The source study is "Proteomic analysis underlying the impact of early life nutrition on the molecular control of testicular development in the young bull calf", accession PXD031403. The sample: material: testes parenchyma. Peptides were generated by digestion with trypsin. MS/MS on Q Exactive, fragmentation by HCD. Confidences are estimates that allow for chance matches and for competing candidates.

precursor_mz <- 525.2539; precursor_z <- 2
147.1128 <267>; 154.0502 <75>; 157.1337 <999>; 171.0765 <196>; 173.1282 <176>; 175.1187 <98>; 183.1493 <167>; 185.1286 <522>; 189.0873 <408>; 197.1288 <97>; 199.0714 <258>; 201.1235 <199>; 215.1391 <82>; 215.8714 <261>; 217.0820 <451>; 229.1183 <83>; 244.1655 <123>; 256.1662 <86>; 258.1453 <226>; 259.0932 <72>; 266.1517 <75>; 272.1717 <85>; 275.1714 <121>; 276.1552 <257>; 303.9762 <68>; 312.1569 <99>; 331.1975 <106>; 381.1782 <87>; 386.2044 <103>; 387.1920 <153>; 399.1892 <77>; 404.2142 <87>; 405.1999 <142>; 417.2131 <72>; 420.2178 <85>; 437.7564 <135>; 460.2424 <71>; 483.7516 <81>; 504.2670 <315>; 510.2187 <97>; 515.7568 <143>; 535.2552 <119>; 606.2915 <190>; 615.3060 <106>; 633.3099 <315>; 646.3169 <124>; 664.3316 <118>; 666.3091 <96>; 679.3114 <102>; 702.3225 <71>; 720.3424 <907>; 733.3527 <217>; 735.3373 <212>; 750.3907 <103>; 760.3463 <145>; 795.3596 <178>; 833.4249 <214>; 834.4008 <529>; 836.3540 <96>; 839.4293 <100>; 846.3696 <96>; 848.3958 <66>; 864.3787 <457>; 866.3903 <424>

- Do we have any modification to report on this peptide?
  Modifications to report: none.

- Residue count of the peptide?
  9 residues.

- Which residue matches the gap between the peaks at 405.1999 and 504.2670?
  gap=99.0671; residue=valine (V); residue mass=99.0684

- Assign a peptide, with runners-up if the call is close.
  ESLSEVEEK
Certainty: 99%
Could also be: n/a

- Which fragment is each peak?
  147.11	y1
189.09	a2
199.07	b2-H2O
217.08	b2
258.15	y2-H2O
276.16	y2
312.16	b3-H2O
387.19	y3-H2O
399.19	b4-H2O
405.20	y3
417.21	y7(2+)
504.27	y4
633.31	y5
720.34	y6
833.42	y7
Likely also present: SETSWESPK, charge 2, m/z 525.74; its peaks: y2 244.17, y3 331.20, y4 460.24, y5 646.32, y6 733.35, y7 834.40